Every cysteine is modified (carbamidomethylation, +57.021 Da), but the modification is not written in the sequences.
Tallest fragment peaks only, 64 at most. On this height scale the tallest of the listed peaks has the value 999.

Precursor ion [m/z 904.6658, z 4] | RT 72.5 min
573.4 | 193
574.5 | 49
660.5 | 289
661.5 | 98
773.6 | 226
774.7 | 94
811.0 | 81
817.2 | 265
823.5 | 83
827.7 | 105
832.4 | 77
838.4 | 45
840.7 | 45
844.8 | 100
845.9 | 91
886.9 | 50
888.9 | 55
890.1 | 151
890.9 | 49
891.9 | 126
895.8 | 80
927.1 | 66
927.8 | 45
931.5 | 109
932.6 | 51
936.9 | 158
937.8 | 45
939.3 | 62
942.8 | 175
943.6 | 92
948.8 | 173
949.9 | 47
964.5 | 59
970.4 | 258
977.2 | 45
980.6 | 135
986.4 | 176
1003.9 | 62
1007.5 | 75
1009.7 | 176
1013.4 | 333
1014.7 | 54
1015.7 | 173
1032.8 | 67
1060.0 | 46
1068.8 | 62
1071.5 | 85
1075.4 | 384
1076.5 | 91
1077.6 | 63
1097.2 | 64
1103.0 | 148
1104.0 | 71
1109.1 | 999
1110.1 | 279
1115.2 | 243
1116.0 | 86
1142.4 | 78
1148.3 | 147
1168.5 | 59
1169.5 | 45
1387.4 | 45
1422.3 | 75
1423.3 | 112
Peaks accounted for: y4 = 573.4, y4 13C = 574.5, y5 = 660.5, y5 13C = 661.5, y6 = 773.6, y6 13C = 774.7, b6 = 838.4, b25+++ = 986.4, y9-H2O = 1014.7, y9 = 1032.8, b28+++ = 1115.2, b29+++ = 1148.3, b9 = 1168.5, b9 13C = 1169.5, b24++ = 1422.3
Match: YETWEEDQSPPFHYNTHYSTATSALSWLVR (99%)
Modified residues: none
Matched intensity: 23%
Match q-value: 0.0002
Source protein: Neurobeachin (Nbea, Q9EPN1)
Species: Mus musculus
Measured neutral mass: 3614.634 Da

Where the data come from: The biological material was derived from Mus musculus. Experimental condition: run type: fraction series; material: brain; extract: whole proteome, in-gel tryptic digest; fraction: 2. Digestion: trypsin. Instrument and fragmentation method: LTQ Orbitrap, CID. Fragment tolerance: 0.5 m/z.